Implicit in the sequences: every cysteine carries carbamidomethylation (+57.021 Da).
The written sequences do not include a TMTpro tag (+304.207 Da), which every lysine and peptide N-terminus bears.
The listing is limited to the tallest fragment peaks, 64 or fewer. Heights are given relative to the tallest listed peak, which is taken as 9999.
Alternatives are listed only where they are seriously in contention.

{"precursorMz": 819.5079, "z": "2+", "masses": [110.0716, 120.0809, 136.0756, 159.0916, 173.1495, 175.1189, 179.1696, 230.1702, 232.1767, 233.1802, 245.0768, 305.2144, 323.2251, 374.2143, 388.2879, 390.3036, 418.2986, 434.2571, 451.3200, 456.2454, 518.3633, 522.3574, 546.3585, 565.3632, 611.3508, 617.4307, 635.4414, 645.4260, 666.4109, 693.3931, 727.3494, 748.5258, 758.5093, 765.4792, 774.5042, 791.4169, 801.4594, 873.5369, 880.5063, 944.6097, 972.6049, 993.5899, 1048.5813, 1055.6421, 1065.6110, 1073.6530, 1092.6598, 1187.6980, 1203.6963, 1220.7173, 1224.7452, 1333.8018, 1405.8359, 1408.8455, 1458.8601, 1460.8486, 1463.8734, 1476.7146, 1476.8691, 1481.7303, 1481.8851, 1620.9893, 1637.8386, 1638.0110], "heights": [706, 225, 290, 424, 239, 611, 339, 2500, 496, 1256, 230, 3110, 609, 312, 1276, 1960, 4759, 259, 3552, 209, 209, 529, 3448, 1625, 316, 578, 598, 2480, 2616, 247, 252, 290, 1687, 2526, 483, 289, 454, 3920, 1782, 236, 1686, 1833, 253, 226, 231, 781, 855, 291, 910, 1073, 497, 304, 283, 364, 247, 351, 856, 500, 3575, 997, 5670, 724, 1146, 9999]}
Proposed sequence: IQVLDVTNK
Confidence in the match: very high, 99%
Error: +0.2 ppm | Share of listed intensity explained: 64% | Protein match: Dehydrogenase/reductase SDR family member 6 (BDH2, A0A9F2QXL1) | Residues: 54-62 | Precursor neutral mass: 1637.001 Da | Residues whose order the peaks leave open: none
Annotated peaks: {"305.2144": "cleaved tag", "390.3036": "a1", "418.2986": "b1", "451.3200": "y1", "456.2454": "int. QVLD", "518.3633": "a2", "546.3585": "b2", "565.3632": "y2", "617.4307": "a3", "645.4260": "b3", "666.4109": "y3", "758.5093": "b4", "765.4792": "y4", "873.5369": "b5", "880.5063": "y5", "944.6097": "a6", "972.6049": "b6", "993.5899": "y6", "1055.6421": "b7-H2O", "1073.6530": "b7", "1092.6598": "y7", "1187.6980": "b8", "1203.6963": "y8-NH3", "1220.7173": "y8", "1638.0110": "precursor"}

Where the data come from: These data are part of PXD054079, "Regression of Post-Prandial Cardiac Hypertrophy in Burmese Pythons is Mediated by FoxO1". Sample source (organism): Python bivittatus. Sample details: material: heart ventricle tissue; mixed: pooled feeding timepoints (TMT multiplex). Proteolysis was carried out with trypsin. MS/MS acquired on Q Exactive HF-X. Fragment peaks have been charge-reduced to 1+ wherever their charge could be determined.